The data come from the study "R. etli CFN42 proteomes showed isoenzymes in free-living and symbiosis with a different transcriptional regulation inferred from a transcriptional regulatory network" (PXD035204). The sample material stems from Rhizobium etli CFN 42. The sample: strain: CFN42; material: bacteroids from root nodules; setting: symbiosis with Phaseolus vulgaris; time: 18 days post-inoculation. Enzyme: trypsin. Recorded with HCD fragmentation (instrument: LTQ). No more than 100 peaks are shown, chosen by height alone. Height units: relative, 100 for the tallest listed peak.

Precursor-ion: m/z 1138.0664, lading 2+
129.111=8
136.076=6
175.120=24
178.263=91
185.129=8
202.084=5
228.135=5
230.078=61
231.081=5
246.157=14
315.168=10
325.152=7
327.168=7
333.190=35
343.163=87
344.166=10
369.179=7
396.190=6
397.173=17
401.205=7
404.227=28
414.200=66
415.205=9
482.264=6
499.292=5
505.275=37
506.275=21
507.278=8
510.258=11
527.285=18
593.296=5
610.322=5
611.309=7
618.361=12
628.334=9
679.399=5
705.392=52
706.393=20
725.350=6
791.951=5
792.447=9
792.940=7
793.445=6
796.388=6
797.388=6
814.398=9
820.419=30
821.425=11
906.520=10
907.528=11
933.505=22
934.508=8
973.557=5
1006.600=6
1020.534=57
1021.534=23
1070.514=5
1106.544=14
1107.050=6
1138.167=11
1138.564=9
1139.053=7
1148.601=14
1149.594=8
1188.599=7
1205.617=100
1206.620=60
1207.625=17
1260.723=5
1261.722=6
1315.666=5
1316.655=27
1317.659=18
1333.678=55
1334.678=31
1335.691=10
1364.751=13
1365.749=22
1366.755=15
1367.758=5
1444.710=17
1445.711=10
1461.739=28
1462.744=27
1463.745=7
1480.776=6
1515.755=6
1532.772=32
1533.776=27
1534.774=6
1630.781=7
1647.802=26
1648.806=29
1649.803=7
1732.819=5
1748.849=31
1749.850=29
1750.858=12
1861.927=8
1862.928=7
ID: DNLALTDAQQGQSLDSLTASAR
Probability correct: 99%
Calculated mass: 2274.1088 Da
Explained intensity: 82%
Protein's organism: Rhizobium etli
Observed mass: 2274.118 Da
Order not shown by the fragments: D1-N2
Identified fragments: 175.120 [y1+]; 185.129 [int(LA)]; 202.084 [a2+]; 228.135 [int(NL)]; 230.078 [b2+]; 231.081 [b2+ 13C]; 246.157 [y2+]; 315.168 [a3+]; 325.152 [b3-H2O+]; 333.190 [y3+]; 343.163 [b3+]; 344.166 [b3+ 13C]; 396.190 [b4-H2O+]; 397.173 [b4-NH3+]; 401.205 [int(ALTD)]; 404.227 [y4+]; 414.200 [b4+]; 415.205 [b4+ 13C]; 499.292 [a5+]; 505.275 [y5+]; 506.275 [y5+ 13C]; 507.278 [y5+ 13C2]; 510.258 [b5-NH3+]; 527.285 [b5+]; 610.322 [b6-H2O+]; 611.309 [b6-NH3+]; 618.361 [y6+]; 628.334 [b6+]; 705.392 [y7+]; 706.393 [y7+ 13C]; 725.350 [b7-H2O+]; 796.388 [b8-H2O+]; 814.398 [b8+]; 820.419 [y8+]; 821.425 [y8+ 13C]; 933.505 [y9+]; 934.508 [y9+ 13C]; 1020.534 [y10+]; 1021.534 [y10+ 13C]; 1070.514 [b10+]; 1148.601 [y11+]; 1149.594 [y11+ 13C]; 1188.599 [y12-NH3+]; 1205.617 [y12+]; 1206.620 [y12+ 13C]; 1207.625 [y12+ 13C2]; 1315.666 [y13-H2O+]; 1316.655 [y13-NH3+]; 1317.659 [y13-NH3+ 13C]; 1333.678 [y13+]; 1334.678 [y13+ 13C]; 1335.691 [y13+ 13C2]; 1444.710 [y14-NH3+]; 1445.711 [y14-NH3+ 13C]; 1461.739 [y14+]; 1462.744 [y14+ 13C]; 1463.745 [y14+ 13C2]; 1515.755 [y15-NH3+]; 1532.772 [y15+]; 1533.776 [y15+ 13C]; 1534.774 [y15+ 13C2]; 1630.781 [y16-NH3+]; 1647.802 [y16+]; 1648.806 [y16+ 13C]; 1649.803 [y16+ 13C2]; 1748.849 [y17+]; 1749.850 [y17+ 13C]; 1750.858 [y17+ 13C2]; 1861.927 [y18+]; 1862.928 [y18+ 13C]